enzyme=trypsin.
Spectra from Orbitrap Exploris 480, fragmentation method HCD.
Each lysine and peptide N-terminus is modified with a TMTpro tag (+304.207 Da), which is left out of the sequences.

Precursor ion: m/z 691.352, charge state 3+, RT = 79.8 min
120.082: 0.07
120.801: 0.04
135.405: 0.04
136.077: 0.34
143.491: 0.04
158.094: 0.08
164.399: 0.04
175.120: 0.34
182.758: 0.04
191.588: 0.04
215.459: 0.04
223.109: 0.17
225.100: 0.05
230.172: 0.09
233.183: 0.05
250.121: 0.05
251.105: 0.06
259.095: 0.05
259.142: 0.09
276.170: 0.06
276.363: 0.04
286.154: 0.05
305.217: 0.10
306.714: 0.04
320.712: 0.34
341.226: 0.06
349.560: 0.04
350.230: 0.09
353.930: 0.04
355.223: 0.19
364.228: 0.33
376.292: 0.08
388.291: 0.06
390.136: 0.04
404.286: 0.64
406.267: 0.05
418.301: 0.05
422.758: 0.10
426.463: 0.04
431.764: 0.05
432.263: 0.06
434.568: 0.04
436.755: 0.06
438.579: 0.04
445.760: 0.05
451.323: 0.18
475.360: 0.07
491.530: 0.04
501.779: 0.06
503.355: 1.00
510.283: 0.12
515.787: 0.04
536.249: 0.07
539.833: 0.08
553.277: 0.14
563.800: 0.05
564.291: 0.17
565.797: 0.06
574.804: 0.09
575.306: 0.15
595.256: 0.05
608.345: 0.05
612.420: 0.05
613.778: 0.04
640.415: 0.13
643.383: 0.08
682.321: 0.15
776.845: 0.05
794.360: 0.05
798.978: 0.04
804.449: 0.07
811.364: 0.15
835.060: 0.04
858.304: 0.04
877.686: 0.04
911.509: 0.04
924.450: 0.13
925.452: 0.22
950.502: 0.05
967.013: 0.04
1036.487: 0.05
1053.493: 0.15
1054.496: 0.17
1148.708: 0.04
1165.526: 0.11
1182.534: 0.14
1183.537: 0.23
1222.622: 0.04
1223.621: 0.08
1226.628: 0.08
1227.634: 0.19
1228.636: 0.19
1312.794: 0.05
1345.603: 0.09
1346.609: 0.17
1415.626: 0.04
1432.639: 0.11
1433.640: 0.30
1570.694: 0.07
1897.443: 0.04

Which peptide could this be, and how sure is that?
VVHSYEELEENYTR
Chance of being right: 0.99

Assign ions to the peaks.
175.120 = y1, 276.170 = y2, 553.277 = y4, 682.321 = y5, 811.364 = y6, 924.450 = y7, 1053.493 = y8, 1182.534 = y9, 1345.603 = y10, 1432.639 = y11, 404.286 = b1, 503.355 = b2, 640.415 = b3, 320.712 = b3++, 364.228 = b4++, 445.760 = b5++, 510.283 = b6++, 574.804 = b7++, 158.094 = y1-NH3, 259.142 = y2-NH3, 536.249 = y4-NH3, 776.845 = y12-NH3++, 355.223 = b4-H2O++, 436.755 = b5-H2O++, 565.797 = b7-H2O++, 376.292 = a1, 475.360 = a2, 612.420 = a3, 223.109 = SY-CO internal, 225.100 = HS internal, 251.105 = SY internal, 259.095 = EE internal, 136.077 = Y immonium, 305.217 = intact tag, 1054.496 = y8 13C

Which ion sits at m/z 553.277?
That's y4 at m/z 553.277, in other words the last 4 residues (NYTR), charge 1+.